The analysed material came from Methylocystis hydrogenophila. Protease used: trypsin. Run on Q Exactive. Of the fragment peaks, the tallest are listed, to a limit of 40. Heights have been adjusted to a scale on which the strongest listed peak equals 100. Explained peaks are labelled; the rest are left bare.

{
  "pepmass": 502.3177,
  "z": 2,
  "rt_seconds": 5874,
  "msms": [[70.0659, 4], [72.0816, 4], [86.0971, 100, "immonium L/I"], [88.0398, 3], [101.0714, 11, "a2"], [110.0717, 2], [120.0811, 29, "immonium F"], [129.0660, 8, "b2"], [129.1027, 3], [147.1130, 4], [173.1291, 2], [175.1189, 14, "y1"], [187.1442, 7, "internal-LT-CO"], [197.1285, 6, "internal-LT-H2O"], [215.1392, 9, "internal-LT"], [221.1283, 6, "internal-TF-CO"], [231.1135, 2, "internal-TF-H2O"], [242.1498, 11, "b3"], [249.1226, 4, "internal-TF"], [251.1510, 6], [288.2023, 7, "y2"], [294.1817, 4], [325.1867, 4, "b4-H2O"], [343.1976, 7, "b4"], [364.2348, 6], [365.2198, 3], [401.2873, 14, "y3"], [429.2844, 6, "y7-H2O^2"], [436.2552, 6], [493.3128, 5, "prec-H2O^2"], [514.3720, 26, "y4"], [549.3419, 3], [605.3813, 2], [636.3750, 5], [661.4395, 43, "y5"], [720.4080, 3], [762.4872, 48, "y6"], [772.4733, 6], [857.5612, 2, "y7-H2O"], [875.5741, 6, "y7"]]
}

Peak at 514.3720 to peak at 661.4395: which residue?
The spacing comes out at 147.0675. That corresponds to phenylalanine (F), residue mass 147.0684.

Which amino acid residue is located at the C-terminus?
R, arginine.

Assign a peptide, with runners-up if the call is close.
GALTFILLR
Chance of being right: 0.99

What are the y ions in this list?
y1, y2, y3, y4, y5, y6 and y7.